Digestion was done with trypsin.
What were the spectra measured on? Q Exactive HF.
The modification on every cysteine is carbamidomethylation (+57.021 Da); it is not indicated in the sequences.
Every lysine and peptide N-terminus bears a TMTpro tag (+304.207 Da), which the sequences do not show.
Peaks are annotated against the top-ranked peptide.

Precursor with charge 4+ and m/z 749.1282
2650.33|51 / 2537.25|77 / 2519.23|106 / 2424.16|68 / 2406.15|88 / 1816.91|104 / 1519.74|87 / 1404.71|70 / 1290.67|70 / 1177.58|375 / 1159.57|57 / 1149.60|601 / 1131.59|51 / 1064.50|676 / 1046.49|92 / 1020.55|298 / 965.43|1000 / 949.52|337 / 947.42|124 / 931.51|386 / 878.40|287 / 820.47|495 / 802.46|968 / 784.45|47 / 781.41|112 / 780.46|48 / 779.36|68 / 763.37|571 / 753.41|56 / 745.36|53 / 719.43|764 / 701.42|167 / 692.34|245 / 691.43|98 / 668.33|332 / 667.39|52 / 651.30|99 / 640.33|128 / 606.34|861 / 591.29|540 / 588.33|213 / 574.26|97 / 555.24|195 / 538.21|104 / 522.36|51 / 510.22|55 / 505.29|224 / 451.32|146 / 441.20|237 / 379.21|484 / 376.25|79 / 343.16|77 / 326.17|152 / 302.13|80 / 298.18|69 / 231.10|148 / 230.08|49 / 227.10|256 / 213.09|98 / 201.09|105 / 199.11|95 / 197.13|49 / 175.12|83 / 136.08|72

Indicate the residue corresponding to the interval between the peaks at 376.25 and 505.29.
A gap of 129.04 fits glutamate (E), residue mass 129.04.

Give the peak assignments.
y1 = 175.12, TP internal = 199.11, EA internal = 201.09, PD internal = 213.09, EP internal = 227.10, DN internal = 230.08, ET internal = 231.10, TEA internal = 302.13, PEV internal = 326.17, DNL internal = 343.16, b1 = 376.25, y3 = 379.21, PEVD internal = 441.20, b2 = 505.29, PEVDN internal = 555.24, y5-NH3 = 574.26, b3-H2O = 588.33, y5 = 591.29, b3 = 606.34, PEVDNL internal = 668.33, a4 = 691.43, y6 = 692.34, b4-H2O = 701.42, b4 = 719.43, y7-H2O = 745.36, y7 = 763.37, b5-H2O = 802.46, b5 = 820.47, y8 = 878.40, b6-H2O = 931.51, y9-H2O = 947.42, b6 = 949.52, y9 = 965.43, b7 = 1020.55, y10-H2O = 1046.49, y10 = 1064.50, b8-H2O = 1131.59, b8 = 1149.60, y11-H2O = 1159.57, y11 = 1177.58, y12 = 1290.67, y13 = 1404.71, y14 = 1519.74, b14 = 1816.91

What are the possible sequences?
#1 AETITEAEPEVDNLLVSDATPDGFR, very strong

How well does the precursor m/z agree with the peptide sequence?
Referenced to the computed m/z of 749.1282, the error is 0.0 ppm.

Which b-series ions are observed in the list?
b1, b2, b3, b4, b5, b6, b7, b8 and b14.

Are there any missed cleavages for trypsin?
None were missed.

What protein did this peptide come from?
Tenascin (Tnc, A0A8I6ARC1), residues 1614 to 1638.